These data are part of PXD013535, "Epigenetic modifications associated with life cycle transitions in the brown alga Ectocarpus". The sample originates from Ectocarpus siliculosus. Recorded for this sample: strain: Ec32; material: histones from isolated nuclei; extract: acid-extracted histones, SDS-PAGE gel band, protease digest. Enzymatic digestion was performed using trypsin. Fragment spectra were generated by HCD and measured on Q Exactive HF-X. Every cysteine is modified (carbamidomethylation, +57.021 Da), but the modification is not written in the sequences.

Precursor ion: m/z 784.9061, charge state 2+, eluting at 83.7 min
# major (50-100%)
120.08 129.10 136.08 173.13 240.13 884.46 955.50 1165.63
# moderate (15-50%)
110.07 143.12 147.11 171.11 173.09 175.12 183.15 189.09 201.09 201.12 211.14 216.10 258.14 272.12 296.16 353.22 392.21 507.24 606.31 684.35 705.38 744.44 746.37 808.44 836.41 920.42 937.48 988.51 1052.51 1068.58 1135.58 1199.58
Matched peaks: 120.08 (immonium F) | 175.12 (y1) | 189.09 (b2) | 272.12 (b3-18) | 684.35 (y5) | 884.46 (y7) | 937.48 (y8-18) | 955.50 (y8) | 1068.58 (y9) | 1165.63 (y10)
First choice: TSTNPIASIFAW(+3.99)TR
Est. probability: 85%
Next best: -
Modifications: oxidation to kynurenine on W12 | Formula: C70H109N19O22 | Calculated mass: 1567.7995 Da | Matched intensity: 33% | Bonds covered: 7 of 13 | Observed mass: 1567.798 Da | Order not shown by the fragments: T1-S2, T3-N4, S8-I9, F10-T13